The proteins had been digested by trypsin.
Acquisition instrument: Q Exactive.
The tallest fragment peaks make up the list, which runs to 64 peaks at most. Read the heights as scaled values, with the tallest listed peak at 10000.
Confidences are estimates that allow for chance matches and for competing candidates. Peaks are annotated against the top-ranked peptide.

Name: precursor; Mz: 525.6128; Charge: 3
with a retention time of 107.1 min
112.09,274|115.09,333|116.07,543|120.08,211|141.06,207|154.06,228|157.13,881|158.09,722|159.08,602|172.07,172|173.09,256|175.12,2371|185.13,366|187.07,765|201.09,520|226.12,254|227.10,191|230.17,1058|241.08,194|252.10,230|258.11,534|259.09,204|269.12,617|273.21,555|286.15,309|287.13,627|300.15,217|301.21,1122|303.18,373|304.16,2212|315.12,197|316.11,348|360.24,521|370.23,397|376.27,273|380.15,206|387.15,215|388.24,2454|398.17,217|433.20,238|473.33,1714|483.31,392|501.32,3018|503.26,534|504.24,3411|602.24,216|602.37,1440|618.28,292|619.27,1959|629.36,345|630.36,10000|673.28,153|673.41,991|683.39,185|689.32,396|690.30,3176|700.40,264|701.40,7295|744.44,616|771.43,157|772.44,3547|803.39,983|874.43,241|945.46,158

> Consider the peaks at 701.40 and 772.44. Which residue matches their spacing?
Observed 71.04, residue mass 71.04, matched to alanine (A).

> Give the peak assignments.
175.12 y1 +R, 304.16 y2 +Q[+0.9840], 433.20 y3 +E, 504.24 y4 +A, 619.27 y5 +D, 690.30 y6 +A, 803.39 y7 +I, 874.43 y8 +A, 945.46 y9 +A, 301.21 b1 +[+229.1629]-A, 388.24 b2 +S, 501.32 b3 +L, 630.36 b4 +E, 701.40 b5 +A, 772.44 b6 +A, 158.09 y1-17, 286.15 y2-18, 287.13 y2-17, 602.24 y5-17, 673.28 y6-17, 370.23 b2-18, 483.31 b3-18, 683.39 b5-18, 273.21 a1, 360.24 a2, 473.33 a3, 602.37 a4, 673.41 a5, 744.44 a6, 157.13 int. AI-28, 159.08 int. AD-28, 173.09 int. EA-28, 185.13 int. AI, 187.07 int. AD, 201.09 int. EA, 241.08 int. EQ[+0.9840]-18, 258.11 int. ADA, 259.09 int. EQ[+0.9840], 300.15 int. IAD, 316.11 int. DAE, 387.15 int. ADAE, 112.09 immonium R-17, 230.17 whole tag

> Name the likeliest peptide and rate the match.
[+229.1629]-ASLEAAIADAEQ[+0.9840]R (prob. 0.99)

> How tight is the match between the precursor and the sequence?
Error +1.0 ppm vs. calculated m/z 525.6123.

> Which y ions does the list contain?
y1, y2, y3, y4, y5, y6, y7, y8 and y9.

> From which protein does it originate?
Keratin, type II cytoskeletal 8 (KRT8, P05787), residues 329 to 341.

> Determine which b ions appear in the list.
b1, b2, b3, b4, b5 and b6.